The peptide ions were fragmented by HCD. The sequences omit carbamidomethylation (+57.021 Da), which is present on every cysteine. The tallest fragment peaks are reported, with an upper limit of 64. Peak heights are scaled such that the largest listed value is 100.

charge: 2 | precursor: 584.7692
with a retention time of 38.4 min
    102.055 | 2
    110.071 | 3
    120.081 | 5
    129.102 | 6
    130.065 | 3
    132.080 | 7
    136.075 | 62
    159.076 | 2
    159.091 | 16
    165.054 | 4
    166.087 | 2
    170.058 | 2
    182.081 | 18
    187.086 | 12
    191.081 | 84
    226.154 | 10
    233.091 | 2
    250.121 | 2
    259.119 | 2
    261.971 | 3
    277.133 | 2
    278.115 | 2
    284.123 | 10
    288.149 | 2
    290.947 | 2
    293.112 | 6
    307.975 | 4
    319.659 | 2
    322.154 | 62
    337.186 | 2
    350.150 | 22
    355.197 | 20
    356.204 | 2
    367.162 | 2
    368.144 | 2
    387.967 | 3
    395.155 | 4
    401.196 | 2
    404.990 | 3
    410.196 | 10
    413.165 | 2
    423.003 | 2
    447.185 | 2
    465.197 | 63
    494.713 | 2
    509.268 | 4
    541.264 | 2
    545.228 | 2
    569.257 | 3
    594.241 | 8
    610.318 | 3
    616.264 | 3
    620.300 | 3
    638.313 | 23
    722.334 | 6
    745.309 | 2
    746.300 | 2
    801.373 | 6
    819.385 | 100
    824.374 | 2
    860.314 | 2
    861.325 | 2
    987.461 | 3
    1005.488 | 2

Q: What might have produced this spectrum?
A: YWPKEPGEY (near certain)

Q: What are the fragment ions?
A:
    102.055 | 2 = E immonium
    110.071 | 3 = unassigned
    120.081 | 5 = unassigned
    129.102 | 6 = unassigned
    130.065 | 3 = unassigned
    132.080 | 7 = unassigned
    136.075 | 62 = Y immonium
    159.076 | 2 = unassigned
    159.091 | 16 = W immonium
    165.054 | 4 = unassigned
    166.087 | 2 = unassigned
    170.058 | 2 = unassigned
    182.081 | 18 = y1
    187.086 | 12 = unassigned
    191.081 | 84 = unassigned
    226.154 | 10 = int. PK
    233.091 | 2 = unassigned
    250.121 | 2 = unassigned
    259.119 | 2 = unassigned
    261.971 | 3 = unassigned
    277.133 | 2 = unassigned
    278.115 | 2 = unassigned
    284.123 | 10 = int. EPG
    288.149 | 2 = b4++
    290.947 | 2 = unassigned
    293.112 | 6 = y2-H2O
    307.975 | 4 = unassigned
    319.659 | 2 = unassigned
    322.154 | 62 = a2
    337.186 | 2 = int. PKE-H2O
    350.150 | 22 = b2
    355.197 | 20 = int. PKE
    356.204 | 2 = unassigned
    367.162 | 2 = unassigned
    368.144 | 2 = y3
    387.967 | 3 = unassigned
    395.155 | 4 = unassigned
    401.196 | 2 = b6++
    404.990 | 3 = unassigned
    410.196 | 10 = y7++
    413.165 | 2 = int. EPGE
    423.003 | 2 = unassigned
    447.185 | 2 = y4-H2O
    465.197 | 63 = y4
    494.713 | 2 = unassigned
    509.268 | 4 = int. PKEPG
    541.264 | 2 = unassigned
    545.228 | 2 = unassigned
    569.257 | 3 = unassigned
    594.241 | 8 = y5
    610.318 | 3 = unassigned
    616.264 | 3 = unassigned
    620.300 | 3 = unassigned
    638.313 | 23 = int. PKEPGE
    722.334 | 6 = y6
    745.309 | 2 = unassigned
    746.300 | 2 = unassigned
    801.373 | 6 = y7-H2O
    819.385 | 100 = y7
    824.374 | 2 = unassigned
    860.314 | 2 = unassigned
    861.325 | 2 = unassigned
    987.461 | 3 = b8
    1005.488 | 2 = unassigned

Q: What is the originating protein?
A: Filamin-B (FLNB, O75369), residues 608 to 616.

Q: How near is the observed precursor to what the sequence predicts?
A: Error in ppm: +0.1 (calculated m/z 584.7691).

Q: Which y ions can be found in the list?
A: y1, y3, y4, y5, y6 and y7.